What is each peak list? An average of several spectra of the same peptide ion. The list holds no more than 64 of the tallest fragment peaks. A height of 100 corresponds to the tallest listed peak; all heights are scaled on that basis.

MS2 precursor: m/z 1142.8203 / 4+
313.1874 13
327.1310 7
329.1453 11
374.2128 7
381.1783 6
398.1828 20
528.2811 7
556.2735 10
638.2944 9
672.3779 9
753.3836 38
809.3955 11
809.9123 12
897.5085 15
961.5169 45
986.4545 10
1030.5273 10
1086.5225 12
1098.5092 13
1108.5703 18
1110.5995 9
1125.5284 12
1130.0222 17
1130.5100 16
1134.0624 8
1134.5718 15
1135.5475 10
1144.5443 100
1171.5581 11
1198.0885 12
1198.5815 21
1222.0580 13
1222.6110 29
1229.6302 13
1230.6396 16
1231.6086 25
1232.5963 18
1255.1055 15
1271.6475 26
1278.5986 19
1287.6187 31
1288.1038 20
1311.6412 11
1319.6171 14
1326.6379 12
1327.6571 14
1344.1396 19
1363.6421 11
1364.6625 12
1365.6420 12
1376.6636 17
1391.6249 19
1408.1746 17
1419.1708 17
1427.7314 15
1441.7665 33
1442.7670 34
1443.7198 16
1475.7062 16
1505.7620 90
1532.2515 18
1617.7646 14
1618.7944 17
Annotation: 638.2944 -> y5+ | 961.5169 -> y8+ +PLL | 1108.5703 -> y9+ +F | 1222.6110 -> y10+ +N | 1505.7620 -> y12+ +PW | 753.3836 -> y12++ | 809.9123 -> y13++ +I | 329.1453 -> b3+ +AQE | 556.2735 -> b6+ +GGI | 986.4545 -> b10+ | 1326.6379 -> b25++ | 1419.1708 -> b27++ +GQ | 1475.7062 -> b28++ +I | 1532.2515 -> b29++ +I | 897.5085 -> y8-CH4SO+ | 1441.7665 -> y12-CH4SO+ | 528.2811 -> a6+ | 313.1874 -> internal GVVG | 374.2128 -> internal LLM(ox) | 398.1828 -> internal PWN | 1442.7670 -> y12-CH4SO+ M+1
Sequences that fit:
  AQEGGISEVDSETVAYHFHEPLGVVGQIIPWNFPLLM(ox)ASWK (probable, 85%)
Theoretical neutral mass: 4567.2522 Da
Intensity explained: 40%
Protein: Aldehyde dehydrogenase B (aldB, P37685)
Protein positions: 140-180
Species: Escherichia coli
Residues whose order the peaks leave open: A1-E3, G4-I6, S7-D10, S11-V25, G26-Q27, P30-W31, P34-L36, M37-K41

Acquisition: The sample was prepared from Escherichia coli. The fragmentation method was HCD.